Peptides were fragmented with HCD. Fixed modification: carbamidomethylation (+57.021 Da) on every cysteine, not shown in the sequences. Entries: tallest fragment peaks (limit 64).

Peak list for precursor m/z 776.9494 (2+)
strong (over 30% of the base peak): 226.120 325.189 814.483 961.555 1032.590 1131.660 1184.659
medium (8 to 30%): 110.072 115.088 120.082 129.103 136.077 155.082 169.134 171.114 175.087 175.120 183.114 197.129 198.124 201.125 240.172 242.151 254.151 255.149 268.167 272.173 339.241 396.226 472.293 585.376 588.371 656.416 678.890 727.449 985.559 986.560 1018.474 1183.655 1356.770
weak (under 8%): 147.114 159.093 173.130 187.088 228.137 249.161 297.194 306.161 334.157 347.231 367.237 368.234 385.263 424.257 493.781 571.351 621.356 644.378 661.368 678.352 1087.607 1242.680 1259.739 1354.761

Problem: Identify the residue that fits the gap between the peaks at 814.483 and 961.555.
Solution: Taking the difference yields 147.072, in agreement with phenylalanine (F), residue mass 147.068.

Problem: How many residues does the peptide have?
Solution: A total of 15 residues.

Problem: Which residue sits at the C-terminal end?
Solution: R (arginine).

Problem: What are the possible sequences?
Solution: PVPQVAFSAALSLPR 99%

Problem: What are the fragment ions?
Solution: 175.120: y1, 272.173: y2, 385.263: y3, 472.293: y4, 585.376: y5, 656.416: y6, 727.449: y7, 814.483: y8, 961.555: y9, 1032.590: y10, 1131.660: y11, 1356.770: y13, 678.890: y13++, 197.129: b2, 255.149: y2-NH3, 368.234: y3-NH3, 1242.680: y12-NH3, 621.356: y12-H2O++, 169.134: a2, 171.114: VA internal, 173.130: LS-CO internal, 183.114: LS-H2O internal, 198.124: PQ-CO internal, 201.125: LS internal, 226.120: PQ internal, 228.137: QV internal, 325.189: VPQ internal, 396.226: PQVA internal, 424.257: VPQV internal, 120.082: immonium F

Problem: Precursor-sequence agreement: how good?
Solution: The m/z calculates to 776.9459, so the error is +4.5 ppm.

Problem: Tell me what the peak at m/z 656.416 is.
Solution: The annotation at m/z 656.416 is y6, which stands for the last 6 residues (ALSLPR), charge 1+.

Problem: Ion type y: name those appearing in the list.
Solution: y1, y2, y3, y4, y5, y6, y7, y8, y9, y10, y11 and y13.

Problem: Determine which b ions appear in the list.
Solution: b2.